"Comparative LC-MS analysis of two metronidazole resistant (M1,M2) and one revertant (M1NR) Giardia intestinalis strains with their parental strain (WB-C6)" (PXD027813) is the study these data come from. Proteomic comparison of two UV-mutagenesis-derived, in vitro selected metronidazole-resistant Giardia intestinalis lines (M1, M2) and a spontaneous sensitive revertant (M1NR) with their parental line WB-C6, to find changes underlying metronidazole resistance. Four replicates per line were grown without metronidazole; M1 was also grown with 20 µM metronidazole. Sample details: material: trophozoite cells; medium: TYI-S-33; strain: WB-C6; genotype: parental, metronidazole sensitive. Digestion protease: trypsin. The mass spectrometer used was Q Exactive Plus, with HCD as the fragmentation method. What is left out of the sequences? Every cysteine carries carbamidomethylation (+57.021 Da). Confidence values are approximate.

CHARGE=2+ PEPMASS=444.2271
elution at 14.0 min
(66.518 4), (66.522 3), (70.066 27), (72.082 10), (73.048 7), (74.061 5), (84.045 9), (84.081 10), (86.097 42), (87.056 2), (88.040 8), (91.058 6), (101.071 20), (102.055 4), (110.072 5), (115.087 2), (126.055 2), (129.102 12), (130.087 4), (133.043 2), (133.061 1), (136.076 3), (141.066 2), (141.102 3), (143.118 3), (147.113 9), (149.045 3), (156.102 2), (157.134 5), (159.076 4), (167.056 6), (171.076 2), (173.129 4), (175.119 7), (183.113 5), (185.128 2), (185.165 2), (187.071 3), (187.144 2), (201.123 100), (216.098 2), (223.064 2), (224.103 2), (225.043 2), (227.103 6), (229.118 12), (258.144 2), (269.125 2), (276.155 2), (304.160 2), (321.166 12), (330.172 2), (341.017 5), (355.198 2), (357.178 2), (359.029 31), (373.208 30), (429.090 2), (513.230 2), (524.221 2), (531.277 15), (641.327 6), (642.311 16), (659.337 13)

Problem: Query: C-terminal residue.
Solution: Lysine (K)

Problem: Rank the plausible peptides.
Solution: DIQSAPEK
Assignment confidence: 99%

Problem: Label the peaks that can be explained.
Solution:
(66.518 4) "none", (66.522 3) "none", (70.066 27) "imm(P)", (72.082 10) "none", (73.048 7) "none", (74.061 5) "none", (84.045 9) "imm(E-H2O)", (84.081 10) "imm(K-NH3)", (86.097 42) "imm(L/I)", (87.056 2) "none", (88.040 8) "a1", (91.058 6) "none", (101.071 20) "imm(Q)", (102.055 4) "imm(E)", (110.072 5) "none", (115.087 2) "none", (126.055 2) "none", (129.102 12) "y1-H2O", (130.087 4) "y1-NH3", (133.043 2) "none", (133.061 1) "none", (136.076 3) "none", (141.066 2) "internal SA-H2O", (141.102 3) "none", (143.118 3) "none", (147.113 9) "y1", (149.045 3) "none", (156.102 2) "none", (157.134 5) "none", (159.076 4) "internal SA", (167.056 6) "none", (171.076 2) "none", (173.129 4) "none", (175.119 7) "none", (183.113 5) "none", (185.128 2) "none", (185.165 2) "none", (187.071 3) "none", (187.144 2) "none", (201.123 100) "a2", (216.098 2) "internal QS", (223.064 2) "none", (224.103 2) "none", (225.043 2) "none", (227.103 6) "internal PE", (229.118 12) "b2", (258.144 2) "y2-H2O", (269.125 2) "none", (276.155 2) "y2", (304.160 2) "none", (321.166 12) "y6-H2O++", (330.172 2) "y6++", (341.017 5) "none", (355.198 2) "y3-H2O", (357.178 2) "b3", (359.029 31) "none", (373.208 30) "y3", (429.090 2) "none", (513.230 2) "none", (524.221 2) "none", (531.277 15) "y5", (641.327 6) "y6-H2O", (642.311 16) "y6-NH3", (659.337 13) "y6"

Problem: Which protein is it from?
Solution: Aspartate aminotransferase (GL50803_0091056, A8B1V5, Giardia intestinalis), residues 174 to 181.

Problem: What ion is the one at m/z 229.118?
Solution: Assignment for m/z 229.118: b2, i.e. the first 2 residues (DI), charge 1+.

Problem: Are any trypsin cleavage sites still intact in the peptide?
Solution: It has none.